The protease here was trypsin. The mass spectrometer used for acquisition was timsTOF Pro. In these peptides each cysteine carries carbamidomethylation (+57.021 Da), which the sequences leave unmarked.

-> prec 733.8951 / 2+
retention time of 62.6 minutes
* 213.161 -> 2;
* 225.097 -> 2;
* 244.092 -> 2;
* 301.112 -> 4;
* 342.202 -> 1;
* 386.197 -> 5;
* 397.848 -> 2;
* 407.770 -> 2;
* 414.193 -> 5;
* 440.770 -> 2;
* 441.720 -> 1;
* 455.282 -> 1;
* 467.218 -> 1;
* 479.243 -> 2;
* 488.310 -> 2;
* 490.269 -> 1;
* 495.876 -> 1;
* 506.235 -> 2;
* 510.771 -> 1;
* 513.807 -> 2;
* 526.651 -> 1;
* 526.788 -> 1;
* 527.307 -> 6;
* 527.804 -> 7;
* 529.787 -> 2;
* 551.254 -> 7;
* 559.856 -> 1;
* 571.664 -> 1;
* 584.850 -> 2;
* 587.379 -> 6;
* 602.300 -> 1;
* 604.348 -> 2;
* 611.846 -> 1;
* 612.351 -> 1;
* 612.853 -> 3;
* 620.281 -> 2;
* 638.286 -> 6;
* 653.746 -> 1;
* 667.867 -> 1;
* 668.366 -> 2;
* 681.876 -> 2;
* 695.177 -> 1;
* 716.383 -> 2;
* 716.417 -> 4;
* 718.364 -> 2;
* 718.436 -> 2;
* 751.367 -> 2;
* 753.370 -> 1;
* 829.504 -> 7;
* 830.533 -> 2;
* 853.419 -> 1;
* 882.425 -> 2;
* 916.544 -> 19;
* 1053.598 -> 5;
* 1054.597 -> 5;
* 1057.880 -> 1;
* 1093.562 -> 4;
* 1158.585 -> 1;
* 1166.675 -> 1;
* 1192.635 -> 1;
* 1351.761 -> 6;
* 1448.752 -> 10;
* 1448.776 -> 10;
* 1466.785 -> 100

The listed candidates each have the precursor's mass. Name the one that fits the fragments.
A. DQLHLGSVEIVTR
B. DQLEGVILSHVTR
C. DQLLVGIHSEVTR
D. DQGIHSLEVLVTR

D, DQGIHSLEVLVTR.

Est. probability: 99%
Matched peaks: b(2) 244.092; b(3) 301.112; LEV internal 342.202; a(4) 386.197; b(4) 414.193; LEVL internal 455.282; HSLE internal 467.218; y(4) 488.310; y(9)++ 527.307; y(9)++ M+1 527.804; b(5) 551.254; y(5) 587.379; y(11)++ 612.351; b(6)-H2O 620.281; b(6) 638.286; y(12)-NH3++ 667.867; y(6) 716.417; b(7) 751.367; y(7) 829.504; y(8) 916.544; y(9) 1053.598; y(9) M+1 1054.597; y(10) 1166.675; y(12) 1351.761; parent 1466.785